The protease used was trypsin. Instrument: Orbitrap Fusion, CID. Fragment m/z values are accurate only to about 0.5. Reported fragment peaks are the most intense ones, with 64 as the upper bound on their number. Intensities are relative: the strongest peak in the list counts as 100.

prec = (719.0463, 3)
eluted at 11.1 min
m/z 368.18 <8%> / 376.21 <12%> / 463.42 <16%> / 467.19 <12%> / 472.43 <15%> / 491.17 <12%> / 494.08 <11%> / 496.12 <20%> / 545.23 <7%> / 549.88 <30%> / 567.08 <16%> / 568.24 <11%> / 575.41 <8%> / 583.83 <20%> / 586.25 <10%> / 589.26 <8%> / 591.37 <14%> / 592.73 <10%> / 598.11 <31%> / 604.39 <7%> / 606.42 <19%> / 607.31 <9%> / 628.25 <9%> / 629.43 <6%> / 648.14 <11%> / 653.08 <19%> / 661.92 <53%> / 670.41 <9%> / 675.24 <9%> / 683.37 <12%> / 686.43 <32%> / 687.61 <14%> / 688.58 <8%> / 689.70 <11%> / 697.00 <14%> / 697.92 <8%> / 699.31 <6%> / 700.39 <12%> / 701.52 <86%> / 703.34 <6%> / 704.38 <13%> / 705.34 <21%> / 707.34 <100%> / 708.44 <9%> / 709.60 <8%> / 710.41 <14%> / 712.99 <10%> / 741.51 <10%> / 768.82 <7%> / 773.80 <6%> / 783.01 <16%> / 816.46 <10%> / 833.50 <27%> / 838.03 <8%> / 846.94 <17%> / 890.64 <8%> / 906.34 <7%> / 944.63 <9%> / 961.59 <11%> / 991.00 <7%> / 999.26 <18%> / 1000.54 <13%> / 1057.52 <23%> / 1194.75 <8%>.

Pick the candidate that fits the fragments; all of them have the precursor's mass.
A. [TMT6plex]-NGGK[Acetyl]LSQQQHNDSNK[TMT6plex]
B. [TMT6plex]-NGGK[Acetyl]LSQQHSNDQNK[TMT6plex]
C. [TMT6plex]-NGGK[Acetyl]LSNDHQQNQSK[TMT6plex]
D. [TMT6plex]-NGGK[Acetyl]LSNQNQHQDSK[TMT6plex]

Option: C; peptide: [TMT6plex]-NGGK[Acetyl]LSNDHQQNQSK[TMT6plex].

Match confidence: 99%
What each peak is: 376.21 y1; 463.42 y2 or b7-NH3^2; 549.88 y7^2; 591.37 y3; 598.11 b9^2; 661.92 b10^2; 705.34 y4; 741.51 b5; 773.80 b12-H2O^2; 783.01 b12^2; 816.46 y5-NH3; 833.50 y5; 838.03 b13-H2O^2; 846.94 b13^2; 890.64 b14^2; 906.34 y14^2; 961.59 y6; 1057.52 b8; 1194.75 b9